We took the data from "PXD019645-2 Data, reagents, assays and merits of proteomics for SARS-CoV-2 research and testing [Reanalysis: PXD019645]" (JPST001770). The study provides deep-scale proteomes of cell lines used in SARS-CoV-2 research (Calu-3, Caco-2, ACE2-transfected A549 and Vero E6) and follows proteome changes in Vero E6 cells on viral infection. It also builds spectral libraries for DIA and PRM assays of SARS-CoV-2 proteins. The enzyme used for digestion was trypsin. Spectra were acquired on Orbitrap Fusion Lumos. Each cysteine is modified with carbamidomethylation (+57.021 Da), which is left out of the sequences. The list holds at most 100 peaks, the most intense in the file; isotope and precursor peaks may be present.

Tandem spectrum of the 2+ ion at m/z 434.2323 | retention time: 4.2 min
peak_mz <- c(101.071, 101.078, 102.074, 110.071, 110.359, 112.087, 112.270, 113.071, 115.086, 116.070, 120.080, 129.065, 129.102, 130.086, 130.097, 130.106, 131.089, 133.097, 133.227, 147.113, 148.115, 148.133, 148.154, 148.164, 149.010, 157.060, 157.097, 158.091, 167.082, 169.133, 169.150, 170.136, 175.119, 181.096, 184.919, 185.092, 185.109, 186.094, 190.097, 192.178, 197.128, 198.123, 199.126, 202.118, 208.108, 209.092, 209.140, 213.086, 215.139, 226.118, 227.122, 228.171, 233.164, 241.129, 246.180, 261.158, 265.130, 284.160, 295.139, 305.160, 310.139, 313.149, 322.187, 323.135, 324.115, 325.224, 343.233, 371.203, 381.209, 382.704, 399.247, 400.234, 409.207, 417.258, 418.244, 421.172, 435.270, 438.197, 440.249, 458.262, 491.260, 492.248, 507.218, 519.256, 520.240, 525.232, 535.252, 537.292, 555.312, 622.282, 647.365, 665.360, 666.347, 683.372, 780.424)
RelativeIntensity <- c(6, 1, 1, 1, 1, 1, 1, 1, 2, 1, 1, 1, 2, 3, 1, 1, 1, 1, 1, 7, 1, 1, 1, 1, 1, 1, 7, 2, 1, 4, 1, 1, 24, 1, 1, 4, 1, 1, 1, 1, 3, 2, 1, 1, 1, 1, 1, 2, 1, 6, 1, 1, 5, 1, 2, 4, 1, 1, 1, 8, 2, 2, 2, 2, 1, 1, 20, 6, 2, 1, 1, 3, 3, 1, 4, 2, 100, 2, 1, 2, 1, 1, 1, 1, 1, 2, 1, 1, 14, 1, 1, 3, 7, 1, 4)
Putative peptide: SPQPDPVK [high, 99%]
Mods: none; Calculated mass: 866.4498 Da; Precursor error: +0.3 ppm; Bonds covered: 7 of 7; Neutral mass: 866.450 Da; Residues whose order the peaks leave open: none
Fragment matches: 101.071 = immonium Q; 102.074 = immonium Q isotope; 129.102 = y1-H2O; 130.086 = y1-NH3; 130.106 = y1-H2O isotope; 131.089 = y1-NH3 isotope; 147.113 = y1; 148.115 = y1 isotope; 157.097 = a2; 167.082 = b2-H2O; 169.133 = int(PV-CO); 170.136 = int(PV-CO) isotope; 185.092 = b2; 186.094 = b2 isotope; 197.128 = int(PV); 198.123 = int(PQ-CO); 199.126 = int(PQ-CO) isotope; 213.086 = int(PD); 226.118 = int(PQ); 227.122 = int(PQ) isotope; 228.171 = y2-H2O; 246.180 = y2; 295.139 = b3-H2O; 310.139 = int(PDP); 313.149 = b3; 325.224 = y3-H2O; 343.233 = y3; 409.207 = int(PDPV); 438.197 = int(PQPD); 440.249 = y4-H2O; 458.262 = y4; 507.218 = b5-H2O; 525.232 = b5; 535.252 = int(PQPDP); 555.312 = y5; 622.282 = b6; 665.360 = y6-H2O; 666.347 = y6-NH3; 683.372 = y6; 780.424 = y7